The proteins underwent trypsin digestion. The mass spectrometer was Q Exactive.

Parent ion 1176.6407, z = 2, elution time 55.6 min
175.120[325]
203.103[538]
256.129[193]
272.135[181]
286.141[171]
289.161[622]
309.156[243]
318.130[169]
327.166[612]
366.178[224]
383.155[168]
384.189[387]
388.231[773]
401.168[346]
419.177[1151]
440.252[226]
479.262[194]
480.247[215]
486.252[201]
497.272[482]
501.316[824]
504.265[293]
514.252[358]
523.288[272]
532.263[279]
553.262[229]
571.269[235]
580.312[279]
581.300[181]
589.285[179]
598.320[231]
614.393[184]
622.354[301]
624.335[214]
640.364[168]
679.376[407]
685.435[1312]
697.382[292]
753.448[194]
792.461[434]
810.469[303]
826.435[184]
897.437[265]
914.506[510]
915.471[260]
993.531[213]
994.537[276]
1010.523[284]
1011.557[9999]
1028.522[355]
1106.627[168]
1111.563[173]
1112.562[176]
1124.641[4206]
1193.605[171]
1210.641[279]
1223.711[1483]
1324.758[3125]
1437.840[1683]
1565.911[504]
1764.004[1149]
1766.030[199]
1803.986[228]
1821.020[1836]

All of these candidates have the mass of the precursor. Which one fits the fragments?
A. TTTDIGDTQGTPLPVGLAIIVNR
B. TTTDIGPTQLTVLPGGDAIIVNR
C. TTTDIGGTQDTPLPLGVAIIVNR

TTTDIGPTQLTVLPGGDAIIVNR, choice B. Matching the b and y ions to the spectrum gives 12 for A, 20 for B and 12 for C.

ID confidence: high
Matched peaks: y1+ 175.120; b2+ 203.103; internal GPT 256.129; y2-NH3+ 272.135; b3-H2O+ 286.141; y2+ 289.161; internal PTQ-H2O 309.156; internal TTD 318.130; internal PTQ 327.166; internal GPTQ 384.189; y3+ 388.231; b4-H2O+ 401.168; b4+ 419.177; internal PTQL 440.252; y4+ 501.316; a5+ 504.265; b5-H2O+ 514.252; b5+ 532.263; b6-H2O+ 571.269; b6+ 589.285; y5+ 614.393; internal PTQLTV 640.364; y6+ 685.435; b9-H2O+ 897.437; y9+ 914.506; y10-NH3+ 994.537; b10-H2O+ 1010.523; y10+ 1011.557; b10+ 1028.522; y11-H2O+ 1106.627; b11-H2O+ 1111.563; b11-H2O+ isotope 1112.562; y11+ 1124.641; b12-H2O+ 1210.641; y12+ 1223.711; y13+ 1324.758; y14+ 1437.840; y15+ 1565.911; y17+ 1764.004; y18-NH3+ 1803.986; y18+ 1821.020